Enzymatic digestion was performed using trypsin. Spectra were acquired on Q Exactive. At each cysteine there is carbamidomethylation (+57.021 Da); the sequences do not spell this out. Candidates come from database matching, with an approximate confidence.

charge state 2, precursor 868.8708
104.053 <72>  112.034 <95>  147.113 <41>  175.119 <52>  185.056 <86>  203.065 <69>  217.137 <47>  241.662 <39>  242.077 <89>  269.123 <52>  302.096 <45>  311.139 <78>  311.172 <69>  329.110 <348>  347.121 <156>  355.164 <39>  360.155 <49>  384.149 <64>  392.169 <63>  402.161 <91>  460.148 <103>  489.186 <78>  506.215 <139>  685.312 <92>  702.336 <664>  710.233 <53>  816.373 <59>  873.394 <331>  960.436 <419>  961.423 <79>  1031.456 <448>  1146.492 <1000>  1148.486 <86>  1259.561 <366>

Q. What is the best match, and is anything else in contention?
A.
#1 DSGSMIDASGNPVNGCR: 0.99

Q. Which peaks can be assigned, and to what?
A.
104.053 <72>[Imm-M]  112.034 <95>[?]  147.113 <41>[?]  175.119 <52>[y1]  185.056 <86>[b2-H2O]  203.065 <69>[b2]  217.137 <47>[?]  241.662 <39>[?]  242.077 <89>[b3-H2O]  269.123 <52>[internal GNP]  302.096 <45>[?]  311.139 <78>[?]  311.172 <69>[internal NPV]  329.110 <348>[b4-H2O]  347.121 <156>[b4]  355.164 <39>[?]  360.155 <49>[internal MID]  384.149 <64>[?]  392.169 <63>[y3]  402.161 <91>[?]  460.148 <103>[b5-H2O]  489.186 <78>[y4-NH3]  506.215 <139>[y4]  685.312 <92>[y6-NH3]  702.336 <664>[y6]  710.233 <53>[?]  816.373 <59>[y7]  873.394 <331>[y8]  960.436 <419>[y9]  961.423 <79>[?]  1031.456 <448>[y10]  1146.492 <1000>[y11]  1148.486 <86>[?]  1259.561 <366>[y12]

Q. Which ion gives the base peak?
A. Identity of m/z 1146.492: y11 - the last 11 residues (DASGNPVNGCR), charge 1+.